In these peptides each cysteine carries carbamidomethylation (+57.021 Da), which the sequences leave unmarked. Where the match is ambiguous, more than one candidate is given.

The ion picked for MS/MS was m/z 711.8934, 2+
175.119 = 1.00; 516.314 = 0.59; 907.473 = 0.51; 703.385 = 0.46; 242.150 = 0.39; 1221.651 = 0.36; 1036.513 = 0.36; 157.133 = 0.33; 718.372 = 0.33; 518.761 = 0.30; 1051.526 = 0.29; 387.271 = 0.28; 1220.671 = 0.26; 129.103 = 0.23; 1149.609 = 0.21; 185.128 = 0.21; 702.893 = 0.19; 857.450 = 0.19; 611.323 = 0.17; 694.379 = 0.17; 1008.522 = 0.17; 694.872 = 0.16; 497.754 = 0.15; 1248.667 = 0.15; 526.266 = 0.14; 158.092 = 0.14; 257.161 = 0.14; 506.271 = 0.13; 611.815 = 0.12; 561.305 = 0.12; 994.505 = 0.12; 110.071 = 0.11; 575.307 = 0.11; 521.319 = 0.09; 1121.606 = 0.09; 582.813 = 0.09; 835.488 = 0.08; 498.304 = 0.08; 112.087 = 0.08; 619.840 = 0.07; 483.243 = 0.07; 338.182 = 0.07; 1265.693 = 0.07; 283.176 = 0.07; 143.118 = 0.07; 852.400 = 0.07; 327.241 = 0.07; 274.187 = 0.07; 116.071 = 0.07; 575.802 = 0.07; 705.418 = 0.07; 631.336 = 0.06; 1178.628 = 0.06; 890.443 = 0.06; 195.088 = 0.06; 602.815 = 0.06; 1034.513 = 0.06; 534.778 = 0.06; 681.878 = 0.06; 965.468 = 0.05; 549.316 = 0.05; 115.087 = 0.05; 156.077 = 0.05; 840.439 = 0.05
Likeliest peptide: ALGLGHRSDELVR [99%]
Modifications: none; Formula: C60H103N21O19; Monoisotopic mass: 1421.7739 Da; Error: -1.2 ppm; Precursor neutral mass: 1421.772 Da
Labelled peaks: {"175.119": "y1", "516.314": "y4", "907.473": "b9", "703.385": "p-17^2", "242.150": "b3", "1036.513": "b10", "157.133": "a2", "718.372": "y6", "518.761": "b10^2", "1051.526": "y9-17", "387.271": "y3", "1220.671": "a12", "1149.609": "b11", "185.128": "b2", "702.893": "p-18^2", "857.450": "y7-17", "611.323": "y11-17^2", "1008.522": "a10", "497.754": "y8-17^2", "1248.667": "b12", "526.266": "y9-17^2", "158.092": "y1-17", "257.161": "y2-17", "506.271": "y8^2", "994.505": "y8-17", "110.071": "immonium H", "575.307": "b11^2", "521.319": "a6", "1121.606": "a11", "582.813": "y10-17^2", "498.304": "y4-18", "112.087": "immonium R-17", "274.187": "y2", "705.418": "b7", "631.336": "y5", "890.443": "b9-17", "195.088": "internal-GH", "534.778": "y9^2", "549.316": "b6"}

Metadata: The sample: run type: standard. The technique used to fragment the peptides was HCD. Sample: chemically synthesised peptides.